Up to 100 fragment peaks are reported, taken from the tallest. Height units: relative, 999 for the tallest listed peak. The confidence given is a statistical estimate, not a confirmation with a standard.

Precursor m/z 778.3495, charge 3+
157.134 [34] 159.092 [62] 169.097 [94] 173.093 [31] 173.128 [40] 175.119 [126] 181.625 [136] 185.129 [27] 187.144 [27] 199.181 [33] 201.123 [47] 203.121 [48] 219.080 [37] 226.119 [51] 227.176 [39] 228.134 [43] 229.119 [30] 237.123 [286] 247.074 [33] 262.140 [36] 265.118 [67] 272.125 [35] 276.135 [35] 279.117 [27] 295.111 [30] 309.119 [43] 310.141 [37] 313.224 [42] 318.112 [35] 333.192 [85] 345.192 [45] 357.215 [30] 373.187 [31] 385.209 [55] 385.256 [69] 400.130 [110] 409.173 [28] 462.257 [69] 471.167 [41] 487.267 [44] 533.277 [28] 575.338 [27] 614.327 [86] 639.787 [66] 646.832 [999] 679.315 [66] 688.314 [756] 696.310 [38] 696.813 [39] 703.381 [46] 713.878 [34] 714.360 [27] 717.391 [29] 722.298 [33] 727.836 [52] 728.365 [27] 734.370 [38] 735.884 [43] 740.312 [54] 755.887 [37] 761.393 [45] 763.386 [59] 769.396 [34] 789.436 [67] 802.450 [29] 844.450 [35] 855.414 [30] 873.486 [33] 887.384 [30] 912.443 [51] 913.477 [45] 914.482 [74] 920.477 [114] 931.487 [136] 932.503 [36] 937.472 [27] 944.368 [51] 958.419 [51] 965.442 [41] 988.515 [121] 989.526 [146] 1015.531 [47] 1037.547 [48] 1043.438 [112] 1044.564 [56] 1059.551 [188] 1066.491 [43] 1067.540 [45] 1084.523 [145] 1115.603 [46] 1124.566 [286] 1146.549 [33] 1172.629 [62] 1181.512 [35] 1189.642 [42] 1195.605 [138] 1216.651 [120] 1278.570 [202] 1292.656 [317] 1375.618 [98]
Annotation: 333.192 [y2 +WK]; 763.386 [y6]; 965.442 [y8 +SD]; 1066.491 [y9 +T]; 1181.512 [y10 +D]; 1278.570 [y11 +P]; 639.787 [y11^2]; 1375.618 [y12 +P]; 688.314 [y12^2]; 279.117 [b2 +FM]; 740.312 [b6]; 887.384 [b7 +F]; 958.419 [b8 +A]; 614.327 [y5-H2O]; 373.187 [y6-H2O^2]; 679.315 [y12-H2O^2]; 722.298 [b6-H2O]; 310.141 [PPD internal]; 159.092 [immonium W]
Sequences that fit: {"FMVQSM(ox)FAPPDTSDMEAVWK": "leaning, 70%", "FM(ox)VQSMFAPPDTSDMEAVWK": "doubtful, 30%"}
From protein: Vesicle-associated membrane protein, associated protein B and C (Vapb, A0A3L7HJ29); Taxon: Cricetulus griseus

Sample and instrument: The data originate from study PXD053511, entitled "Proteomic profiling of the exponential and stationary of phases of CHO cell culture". Species: Cricetulus griseus. Cells treated briefly with cycloheximide, pelleted, RIPA lysis with sonication, semi-automated SP3 tryptic digestion; nano-LC C18 (50 cm PepMap) 140 min gradient, Orbitrap Eclipse positive-mode DDA with HCD, Orbitrap MS2. Experimental condition: strain: CHO-K1GS (non-antibody producing); material: cell pellet; medium: CD FortiCHO with 4 mM L-glutamine; treatment: cycloheximide before harvest; dose: 100 µg/ml for 5 min; time: 96 h (exponential phase). Digested with trypsin. The instrument was Orbitrap Eclipse, and the fragmentation method was HCD.